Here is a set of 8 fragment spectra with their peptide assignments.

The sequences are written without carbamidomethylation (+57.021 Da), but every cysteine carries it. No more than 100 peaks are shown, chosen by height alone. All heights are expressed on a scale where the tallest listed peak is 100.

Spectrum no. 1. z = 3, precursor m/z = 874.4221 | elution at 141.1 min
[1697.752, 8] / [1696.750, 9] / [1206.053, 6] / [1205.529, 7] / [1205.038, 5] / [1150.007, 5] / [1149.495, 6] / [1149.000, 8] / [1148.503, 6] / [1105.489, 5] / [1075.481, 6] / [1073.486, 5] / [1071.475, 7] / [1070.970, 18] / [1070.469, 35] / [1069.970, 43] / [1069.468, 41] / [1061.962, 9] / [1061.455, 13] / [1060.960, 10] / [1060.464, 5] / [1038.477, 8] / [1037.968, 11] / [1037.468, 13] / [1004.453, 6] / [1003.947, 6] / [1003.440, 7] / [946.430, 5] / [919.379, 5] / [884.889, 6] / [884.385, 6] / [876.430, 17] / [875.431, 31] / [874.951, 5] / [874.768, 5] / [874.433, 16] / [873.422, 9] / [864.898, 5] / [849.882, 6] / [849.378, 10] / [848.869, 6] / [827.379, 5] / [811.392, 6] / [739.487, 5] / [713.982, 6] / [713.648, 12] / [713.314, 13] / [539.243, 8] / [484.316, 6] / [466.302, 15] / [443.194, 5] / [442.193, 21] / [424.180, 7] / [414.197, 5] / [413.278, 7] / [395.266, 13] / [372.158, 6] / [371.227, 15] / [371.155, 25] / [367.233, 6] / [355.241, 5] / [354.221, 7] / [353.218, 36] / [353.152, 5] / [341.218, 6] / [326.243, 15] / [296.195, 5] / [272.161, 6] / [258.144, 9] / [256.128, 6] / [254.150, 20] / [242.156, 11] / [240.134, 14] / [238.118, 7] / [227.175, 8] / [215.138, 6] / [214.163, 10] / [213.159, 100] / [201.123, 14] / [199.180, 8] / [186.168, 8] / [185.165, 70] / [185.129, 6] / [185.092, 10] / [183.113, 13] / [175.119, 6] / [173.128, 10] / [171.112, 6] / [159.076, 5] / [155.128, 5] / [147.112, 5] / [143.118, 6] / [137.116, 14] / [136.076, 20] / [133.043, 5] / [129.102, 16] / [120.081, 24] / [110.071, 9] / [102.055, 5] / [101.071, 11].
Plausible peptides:
1. VIISAPSADAPMFVM(ox)GVNHEKYDN, 90%
Assigned peaks: 539.243 = y4, 919.379 = y7, 1075.481 = y9, 1696.750 = y14, 848.869 = y14++, 884.385 = y15++, 1069.468 = y19++, 1148.503 = y21++, 1205.038 = y22++, 213.159 = b2, 326.243 = b3, 413.278 = b4, 484.316 = b5, 1037.468 = y19-CH4SO++, 1060.464 = y19-H2O++, 1060.960 = y19-NH3++, 395.266 = b4-H2O, 466.302 = b5-H2O, 185.165 = a2, 159.076 = internal SA, 173.128 = internal IS-CO, 183.113 = internal IS-H2O, 185.092 = internal PS, 199.180 = internal II-CO, 201.123 = internal IS, 227.175 = internal II, 238.118 = internal SAP-H2O, 240.134 = internal EK-H2O, 254.150 = internal ISA-H2O, 256.128 = internal SAP, 258.144 = internal EK, 272.161 = internal ISA, 371.155 = internal PSAD, 442.193 = internal PSADA, 102.055 = imm(E), 110.071 = imm(H), 120.081 = imm(F), 136.076 = imm(Y), 186.168 = a2 iso1, 214.163 = b2 iso1, 372.158 = internal PSAD iso1, 443.194 = internal PSADA iso1, 849.378 = y14++ iso1, 849.882 = y14++ iso2, 884.889 = y15++ iso1, 1037.968 = y19-CH4SO++ iso1, 1038.477 = y19-CH4SO++ iso2, 1061.455 = y19-NH3++ iso1, 1061.962 = y19-NH3++ iso2, 1069.970 = y19++ iso1, 1070.469 = y19++ iso2, 1070.970 = y19++ iso3, 1149.000 = y21++ iso1, 1149.495 = y21++ iso2, 1205.529 = y22++ iso1, 1697.752 = y14 iso1

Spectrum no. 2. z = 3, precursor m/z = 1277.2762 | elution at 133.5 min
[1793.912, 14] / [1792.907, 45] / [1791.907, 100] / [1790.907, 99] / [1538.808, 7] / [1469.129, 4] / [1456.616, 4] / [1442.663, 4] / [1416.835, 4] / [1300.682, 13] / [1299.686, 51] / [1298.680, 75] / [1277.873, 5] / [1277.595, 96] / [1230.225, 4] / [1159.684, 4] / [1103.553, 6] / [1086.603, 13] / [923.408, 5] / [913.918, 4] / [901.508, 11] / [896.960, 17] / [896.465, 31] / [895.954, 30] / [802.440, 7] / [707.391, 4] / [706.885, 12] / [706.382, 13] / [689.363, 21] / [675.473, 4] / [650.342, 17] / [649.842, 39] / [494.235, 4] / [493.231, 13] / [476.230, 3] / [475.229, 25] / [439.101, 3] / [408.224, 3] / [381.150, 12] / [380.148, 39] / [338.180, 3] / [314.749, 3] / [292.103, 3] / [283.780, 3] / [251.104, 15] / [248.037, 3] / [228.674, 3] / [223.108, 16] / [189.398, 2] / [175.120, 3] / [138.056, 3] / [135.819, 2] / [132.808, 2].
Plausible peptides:
1. (carb)-ALDFEQEMATAASSSSLEKSYELPDGQVITIGNER, 90%
Assigned peaks: 175.120 = y1, 475.229 = y4, 689.363 = y6, 802.440 = y7, 901.508 = y8, 1086.603 = y10, 1298.680 = y12, 649.842 = y12++, 706.382 = y13++, 1790.907 = y16, 895.954 = y16++, 223.108 = internal SY-CO, 251.104 = internal SY, 380.148 = internal SYE, 493.231 = internal SYEL, 381.150 = internal SYE iso1, 476.230 = y4 iso1, 494.235 = internal SYEL iso1, 650.342 = y12++ iso1, 706.885 = y13++ iso1, 707.391 = y13++ iso2, 1299.686 = y12 iso1, 1300.682 = y12 iso2, 1791.907 = y16 iso1, 1792.907 = y16 iso2, 1793.912 = y16 iso3

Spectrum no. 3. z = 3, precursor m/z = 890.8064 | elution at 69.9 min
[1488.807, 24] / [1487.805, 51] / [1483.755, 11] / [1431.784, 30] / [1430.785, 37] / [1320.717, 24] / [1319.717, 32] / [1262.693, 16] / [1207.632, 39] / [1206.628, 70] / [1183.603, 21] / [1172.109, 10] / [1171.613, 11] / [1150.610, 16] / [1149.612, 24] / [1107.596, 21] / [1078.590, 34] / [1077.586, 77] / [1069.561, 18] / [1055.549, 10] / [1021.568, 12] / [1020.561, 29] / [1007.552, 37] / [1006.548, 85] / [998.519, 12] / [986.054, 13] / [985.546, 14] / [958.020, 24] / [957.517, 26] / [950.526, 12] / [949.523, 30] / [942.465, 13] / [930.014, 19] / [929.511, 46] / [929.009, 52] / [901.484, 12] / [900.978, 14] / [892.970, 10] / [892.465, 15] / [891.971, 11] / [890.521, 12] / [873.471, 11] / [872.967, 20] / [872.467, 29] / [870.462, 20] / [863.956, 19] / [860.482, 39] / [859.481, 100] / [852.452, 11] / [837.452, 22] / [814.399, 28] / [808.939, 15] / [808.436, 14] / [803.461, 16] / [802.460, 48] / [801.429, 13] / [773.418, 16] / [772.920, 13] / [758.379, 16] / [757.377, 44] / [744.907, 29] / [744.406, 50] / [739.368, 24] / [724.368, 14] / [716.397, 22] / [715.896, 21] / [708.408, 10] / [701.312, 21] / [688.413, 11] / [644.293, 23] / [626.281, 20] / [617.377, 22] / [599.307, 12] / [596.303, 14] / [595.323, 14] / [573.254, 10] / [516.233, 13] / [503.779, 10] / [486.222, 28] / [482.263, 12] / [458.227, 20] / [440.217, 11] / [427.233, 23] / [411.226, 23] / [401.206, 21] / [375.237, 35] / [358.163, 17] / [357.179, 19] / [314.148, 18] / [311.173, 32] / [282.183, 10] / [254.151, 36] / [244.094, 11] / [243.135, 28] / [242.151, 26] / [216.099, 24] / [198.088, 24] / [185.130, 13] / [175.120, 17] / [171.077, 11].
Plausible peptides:
1. GTLEDQIIQANPALEAFGNAKTVRN, 99%
Assigned peaks: 617.377 = y5, 688.413 = y6, 802.460 = y7, 859.481 = y8, 1006.548 = y9, 503.779 = y9++, 1077.586 = y10, 1206.628 = y11, 1319.717 = y12, 1487.805 = y14, 744.406 = y14++, 801.429 = y15++, 900.978 = y17++, 957.517 = y18++, 401.206 = b4, 516.233 = b5, 644.293 = b6, 757.377 = b7, 870.462 = b8, 998.519 = b9, 1069.561 = b10, 1183.603 = b11, 892.465 = y17-NH3++, 254.151 = b3-H2O, 626.281 = b6-H2O, 739.368 = b7-H2O, 852.452 = b8-H2O, 185.130 = internal AL, 216.099 = internal DQ-CO, 242.151 = internal QI, 243.135 = internal LE, 244.094 = internal DQ, 282.183 = internal PAL, 314.148 = internal QAN, 357.179 = internal DQI, 358.163 = internal LED, 411.226 = internal PALE, 427.233 = internal IQAN, 482.263 = internal PALEA, 486.222 = internal LEDQ, 744.907 = y14++ iso1, 758.379 = b7 iso1, 803.461 = y7 iso1, 860.482 = y8 iso1, 892.970 = y17-NH3++ iso1, 901.484 = y17++ iso1, 958.020 = y18++ iso1, 1007.552 = y9 iso1, 1078.590 = y10 iso1, 1207.632 = y11 iso1, 1320.717 = y12 iso1, 1488.807 = y14 iso1

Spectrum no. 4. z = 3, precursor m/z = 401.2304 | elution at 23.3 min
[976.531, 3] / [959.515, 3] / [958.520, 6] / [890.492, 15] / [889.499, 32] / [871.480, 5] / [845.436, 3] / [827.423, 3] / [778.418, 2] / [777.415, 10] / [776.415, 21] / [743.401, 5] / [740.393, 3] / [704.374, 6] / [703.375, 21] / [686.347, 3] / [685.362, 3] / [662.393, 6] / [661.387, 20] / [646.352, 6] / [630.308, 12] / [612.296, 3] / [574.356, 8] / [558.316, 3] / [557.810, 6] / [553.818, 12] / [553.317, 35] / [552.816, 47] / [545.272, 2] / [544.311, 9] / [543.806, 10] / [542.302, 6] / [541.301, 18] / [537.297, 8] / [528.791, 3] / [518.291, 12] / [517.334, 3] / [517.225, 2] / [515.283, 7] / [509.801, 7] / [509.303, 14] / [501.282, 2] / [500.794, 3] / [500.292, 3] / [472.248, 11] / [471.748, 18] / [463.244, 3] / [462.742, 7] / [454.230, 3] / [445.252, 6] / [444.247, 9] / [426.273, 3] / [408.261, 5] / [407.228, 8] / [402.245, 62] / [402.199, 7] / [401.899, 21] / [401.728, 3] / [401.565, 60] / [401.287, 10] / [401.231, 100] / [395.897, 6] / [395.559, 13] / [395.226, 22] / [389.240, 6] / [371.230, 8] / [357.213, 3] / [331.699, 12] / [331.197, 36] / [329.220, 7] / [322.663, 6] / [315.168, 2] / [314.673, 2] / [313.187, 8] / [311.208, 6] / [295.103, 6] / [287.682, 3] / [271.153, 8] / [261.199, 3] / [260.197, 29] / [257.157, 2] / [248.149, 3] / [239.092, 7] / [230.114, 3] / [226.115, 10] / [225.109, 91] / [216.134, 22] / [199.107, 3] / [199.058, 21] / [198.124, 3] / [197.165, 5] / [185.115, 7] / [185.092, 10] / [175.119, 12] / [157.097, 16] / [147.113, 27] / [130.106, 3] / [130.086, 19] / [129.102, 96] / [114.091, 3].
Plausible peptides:
1. PSKLDSGKELK, 99%
Assigned peaks: 147.113 = y1, 260.197 = y2, 389.240 = y3, 517.334 = y4, 574.356 = y5, 287.682 = y5++, 661.387 = y6, 331.197 = y6++, 776.415 = y7, 889.499 = y8, 509.303 = y9++, 552.816 = y10++, 185.092 = b2, 313.187 = b3, 157.097 = b3++, 426.273 = b4, 541.301 = b5, 271.153 = b5++, 407.228 = b8++, 471.748 = b9++, 129.102 = y1-H2O, 130.086 = y1-NH3, 371.230 = y3-H2O, 500.292 = y9-H2O++, 543.806 = y10-H2O++, 408.261 = b4-H2O, 462.742 = b9-H2O++, 395.226 = parent-H2O+++, 401.231 = parent+++, 198.124 = internal SK-H2O, 216.134 = internal SK, 311.208 = internal SKL-H2O, 315.168 = internal GKE, 329.220 = internal SKL, 357.213 = internal KLD, 402.199 = internal SGKE, 444.247 = internal SKLD, 130.106 = y1-H2O iso1, 261.199 = y2 iso1, 331.699 = y6++ iso1, 395.559 = parent-H2O+++ iso1, 395.897 = parent-H2O+++ iso2, 401.565 = parent+++ iso1, 401.899 = parent+++ iso2, 445.252 = internal SKLD iso1, 463.244 = b9-H2O++ iso1, 472.248 = b9++ iso1, 500.794 = y9-H2O++ iso1, 509.801 = y9++ iso1, 542.302 = b5 iso1, 544.311 = y10-H2O++ iso1, 553.317 = y10++ iso1, 553.818 = y10++ iso2, 662.393 = y6 iso1, 777.415 = y7 iso1, 778.418 = y7 iso2

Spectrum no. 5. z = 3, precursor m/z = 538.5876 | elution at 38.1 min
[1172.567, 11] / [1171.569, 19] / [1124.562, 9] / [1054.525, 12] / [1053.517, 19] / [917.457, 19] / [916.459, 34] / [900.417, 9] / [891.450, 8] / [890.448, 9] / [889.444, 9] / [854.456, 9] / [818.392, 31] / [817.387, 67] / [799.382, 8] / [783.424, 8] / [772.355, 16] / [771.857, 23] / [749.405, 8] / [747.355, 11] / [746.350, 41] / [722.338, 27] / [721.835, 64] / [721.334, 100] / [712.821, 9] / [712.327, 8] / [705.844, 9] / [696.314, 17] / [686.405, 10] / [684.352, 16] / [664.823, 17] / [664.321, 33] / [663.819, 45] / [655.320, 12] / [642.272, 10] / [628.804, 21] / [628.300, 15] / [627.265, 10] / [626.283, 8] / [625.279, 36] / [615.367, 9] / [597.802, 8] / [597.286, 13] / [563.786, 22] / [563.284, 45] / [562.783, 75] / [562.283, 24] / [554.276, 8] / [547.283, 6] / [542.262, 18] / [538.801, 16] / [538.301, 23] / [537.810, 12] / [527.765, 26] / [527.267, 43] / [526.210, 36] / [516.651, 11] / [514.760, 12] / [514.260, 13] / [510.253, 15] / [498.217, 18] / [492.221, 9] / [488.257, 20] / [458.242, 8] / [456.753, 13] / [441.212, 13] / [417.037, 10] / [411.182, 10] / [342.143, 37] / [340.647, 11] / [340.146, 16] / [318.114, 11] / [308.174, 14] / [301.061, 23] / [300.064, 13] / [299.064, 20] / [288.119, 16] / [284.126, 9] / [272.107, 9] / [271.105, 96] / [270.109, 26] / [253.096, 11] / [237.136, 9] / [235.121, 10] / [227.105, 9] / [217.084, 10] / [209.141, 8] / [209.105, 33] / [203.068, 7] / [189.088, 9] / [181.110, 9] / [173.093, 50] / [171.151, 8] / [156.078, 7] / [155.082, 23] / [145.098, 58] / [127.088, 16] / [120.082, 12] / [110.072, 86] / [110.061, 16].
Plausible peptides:
1. ATDAMAHVAGFTVAHD, 99%
Assigned peaks: 271.105 = y2, 342.143 = y3, 441.212 = y4, 542.262 = y5, 746.350 = y7, 817.387 = y8, 916.459 = y9, 1053.517 = y10, 527.267 = y10++, 1124.562 = y11, 562.783 = y11++, 628.300 = y12++, 663.819 = y13++, 721.334 = y14++, 771.857 = y15++, 173.093 = b2, 288.119 = b3, 253.096 = y2-H2O, 799.382 = y8-H2O, 712.327 = y14-H2O++, 155.082 = b2-H2O, 270.109 = b3-H2O, 145.098 = a2, 181.110 = internal AH-CO, 189.088 = internal TD-CO, 209.105 = internal AH, 209.141 = internal HV-CO, 217.084 = internal TD, 237.136 = internal HV, 308.174 = internal AHV, 318.114 = internal DAM, 340.146 = internal MAH, 411.182 = internal AMAH, 110.072 = imm(H), 120.082 = imm(F), 272.107 = y2 iso1, 527.765 = y10++ iso1, 563.284 = y11++ iso1, 563.786 = y11++ iso2, 628.804 = y12++ iso1, 664.321 = y13++ iso1, 664.823 = y13++ iso2, 721.835 = y14++ iso1, 722.338 = y14++ iso2, 747.355 = y7 iso1, 772.355 = y15++ iso1, 818.392 = y8 iso1, 917.457 = y9 iso1, 1054.525 = y10 iso1

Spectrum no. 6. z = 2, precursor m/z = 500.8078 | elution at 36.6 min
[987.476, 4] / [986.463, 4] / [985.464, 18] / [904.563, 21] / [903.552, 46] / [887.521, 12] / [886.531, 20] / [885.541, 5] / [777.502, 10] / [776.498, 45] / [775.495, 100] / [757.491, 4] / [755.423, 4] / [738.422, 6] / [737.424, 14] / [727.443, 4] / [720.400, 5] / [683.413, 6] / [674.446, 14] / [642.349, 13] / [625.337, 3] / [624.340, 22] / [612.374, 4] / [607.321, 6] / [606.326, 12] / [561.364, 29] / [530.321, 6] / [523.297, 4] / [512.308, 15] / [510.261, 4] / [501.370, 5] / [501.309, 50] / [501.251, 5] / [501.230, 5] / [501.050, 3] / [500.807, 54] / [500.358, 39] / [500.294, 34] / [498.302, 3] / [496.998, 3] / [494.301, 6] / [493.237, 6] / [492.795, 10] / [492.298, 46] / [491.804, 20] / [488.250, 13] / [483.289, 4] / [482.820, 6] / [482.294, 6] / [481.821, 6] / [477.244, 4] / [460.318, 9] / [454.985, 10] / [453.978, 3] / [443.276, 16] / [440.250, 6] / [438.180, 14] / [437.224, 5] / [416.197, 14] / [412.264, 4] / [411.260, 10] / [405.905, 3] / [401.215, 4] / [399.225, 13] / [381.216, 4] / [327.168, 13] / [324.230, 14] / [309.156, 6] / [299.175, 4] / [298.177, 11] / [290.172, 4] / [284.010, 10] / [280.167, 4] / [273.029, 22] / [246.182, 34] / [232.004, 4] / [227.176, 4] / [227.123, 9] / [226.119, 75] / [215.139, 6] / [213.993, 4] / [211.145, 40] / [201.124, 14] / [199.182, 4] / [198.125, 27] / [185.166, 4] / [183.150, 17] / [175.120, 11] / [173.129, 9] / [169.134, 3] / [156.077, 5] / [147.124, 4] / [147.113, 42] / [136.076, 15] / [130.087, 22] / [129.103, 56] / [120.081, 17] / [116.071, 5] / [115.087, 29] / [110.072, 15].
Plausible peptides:
1. PQTLTTIVK, 99%
Assigned peaks: 147.113 = y1, 246.182 = y2, 460.318 = y4, 561.364 = y5, 674.446 = y6, 775.495 = y7, 903.552 = y8, 226.119 = b2, 327.168 = b3, 440.250 = b4, 642.349 = b6, 129.103 = y1-H2O, 130.087 = y1-NH3, 757.491 = y7-H2O, 885.541 = y8-H2O, 886.531 = y8-NH3, 443.276 = y8-H2O++, 309.156 = b3-H2O, 624.340 = b6-H2O, 737.424 = b7-H2O, 198.125 = a2, 299.175 = a3, 491.804 = parent-H2O++, 492.298 = parent-NH3++, 500.807 = parent++, 215.139 = internal TL, 227.123 = b2 iso1, 492.795 = parent-NH3++ iso1, 625.337 = b6-H2O iso1, 738.422 = b7-H2O iso1, 776.498 = y7 iso1, 777.502 = y7 iso2, 904.563 = y8 iso1

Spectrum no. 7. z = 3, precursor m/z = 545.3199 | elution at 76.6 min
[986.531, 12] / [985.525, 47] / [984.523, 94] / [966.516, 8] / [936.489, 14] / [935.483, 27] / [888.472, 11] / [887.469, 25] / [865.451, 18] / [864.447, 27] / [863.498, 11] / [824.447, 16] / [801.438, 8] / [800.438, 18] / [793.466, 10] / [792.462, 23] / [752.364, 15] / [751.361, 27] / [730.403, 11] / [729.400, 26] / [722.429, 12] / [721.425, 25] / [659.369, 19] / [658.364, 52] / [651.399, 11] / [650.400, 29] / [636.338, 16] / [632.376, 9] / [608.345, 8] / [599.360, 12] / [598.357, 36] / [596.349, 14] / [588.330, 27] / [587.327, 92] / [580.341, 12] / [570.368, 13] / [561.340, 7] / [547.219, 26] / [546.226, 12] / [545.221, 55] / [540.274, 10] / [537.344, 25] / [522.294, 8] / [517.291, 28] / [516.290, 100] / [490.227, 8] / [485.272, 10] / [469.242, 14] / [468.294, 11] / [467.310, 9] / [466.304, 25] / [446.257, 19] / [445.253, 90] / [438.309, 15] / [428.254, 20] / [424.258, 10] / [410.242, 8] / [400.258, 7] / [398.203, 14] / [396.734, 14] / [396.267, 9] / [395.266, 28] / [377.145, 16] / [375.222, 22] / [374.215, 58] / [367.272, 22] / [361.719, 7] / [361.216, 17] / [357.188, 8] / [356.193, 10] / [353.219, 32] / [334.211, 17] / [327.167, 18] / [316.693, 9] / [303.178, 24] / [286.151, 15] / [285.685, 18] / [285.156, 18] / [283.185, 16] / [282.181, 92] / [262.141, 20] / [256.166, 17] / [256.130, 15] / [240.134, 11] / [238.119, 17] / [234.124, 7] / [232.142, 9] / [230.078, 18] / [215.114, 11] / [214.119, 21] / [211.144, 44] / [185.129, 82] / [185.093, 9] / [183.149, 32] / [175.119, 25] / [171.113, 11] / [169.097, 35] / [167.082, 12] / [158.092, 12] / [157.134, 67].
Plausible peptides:
1. ALAPLAIPSAAAAAAAAGR, 99%
Assigned peaks: 175.119 = y1, 232.142 = y2, 303.178 = y3, 374.215 = y4, 445.253 = y5, 516.290 = y6, 587.327 = y7, 658.364 = y8, 729.400 = y9, 800.438 = y10, 887.469 = y11, 984.523 = y12, 185.129 = b2, 256.166 = b3, 353.219 = b4, 466.304 = b5, 537.344 = b6, 158.092 = y1-NH3, 215.114 = y2-NH3, 286.151 = y3-NH3, 357.188 = y4-NH3, 966.516 = y12-H2O, 157.134 = a2, 438.309 = a5, 167.082 = internal PS-H2O, 169.097 = internal AP, 183.149 = internal PL-CO, 185.093 = internal PS, 211.144 = internal PL, 214.119 = internal AAA, 238.119 = internal PSA-H2O, 256.130 = internal PSA, 282.181 = internal LAP, 285.156 = internal AAAA, 327.167 = internal PSAA, 395.266 = internal LAPL, 398.203 = internal PSAAA, 469.242 = internal PSAAAA, 283.185 = internal LAP iso1, 396.267 = internal LAPL iso1, 446.257 = y5 iso1, 467.310 = b5 iso1, 517.291 = y6 iso1, 588.330 = y7 iso1, 659.369 = y8 iso1, 730.403 = y9 iso1, 801.438 = y10 iso1, 888.472 = y11 iso1, 985.525 = y12 iso1, 986.531 = y12 iso2

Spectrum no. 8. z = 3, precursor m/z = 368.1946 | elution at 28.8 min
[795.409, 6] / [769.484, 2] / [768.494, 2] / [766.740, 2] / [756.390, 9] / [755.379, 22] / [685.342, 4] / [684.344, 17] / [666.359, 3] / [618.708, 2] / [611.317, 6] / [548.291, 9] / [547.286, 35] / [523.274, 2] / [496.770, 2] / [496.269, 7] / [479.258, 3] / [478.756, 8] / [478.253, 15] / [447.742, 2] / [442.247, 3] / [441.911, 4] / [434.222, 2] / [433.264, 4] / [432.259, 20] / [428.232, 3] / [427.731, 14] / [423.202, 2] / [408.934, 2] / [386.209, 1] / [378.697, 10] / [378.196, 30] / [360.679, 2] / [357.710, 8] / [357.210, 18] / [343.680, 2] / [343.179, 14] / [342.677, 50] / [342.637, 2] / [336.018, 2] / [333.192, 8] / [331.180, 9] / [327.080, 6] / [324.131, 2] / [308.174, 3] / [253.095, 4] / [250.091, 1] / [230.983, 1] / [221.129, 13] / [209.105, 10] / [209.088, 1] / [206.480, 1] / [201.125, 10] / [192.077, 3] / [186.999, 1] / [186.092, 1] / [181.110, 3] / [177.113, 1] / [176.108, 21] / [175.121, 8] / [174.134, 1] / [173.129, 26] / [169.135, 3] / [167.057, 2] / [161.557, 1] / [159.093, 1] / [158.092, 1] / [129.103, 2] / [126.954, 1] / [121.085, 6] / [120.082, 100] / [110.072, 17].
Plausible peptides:
1. FTVAHDVSAR, 99%
Assigned peaks: 175.121 = y1, 333.192 = y3, 432.259 = y4, 547.286 = y5, 684.344 = y6, 342.677 = y6++, 755.379 = y7, 378.196 = y7++, 427.731 = y8++, 478.253 = y9++, 158.092 = y1-NH3, 221.129 = a2, 173.129 = internal TV-CO, 181.110 = internal AH-CO, 201.125 = internal TV, 209.105 = internal AH, 253.095 = internal HD, 308.174 = internal VAH, 324.131 = internal AHD, 423.202 = internal VAHD, 110.072 = imm(H), 120.082 = imm(F), 121.085 = imm(F) iso1, 174.134 = internal TV-CO iso1, 343.179 = y6++ iso1, 343.680 = y6++ iso2, 378.697 = y7++ iso1, 428.232 = y8++ iso1, 433.264 = y4 iso1, 478.756 = y9++ iso1, 479.258 = y9++ iso2, 548.291 = y5 iso1, 685.342 = y6 iso1

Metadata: Species: Homo sapiens. Fragmentation by HCD.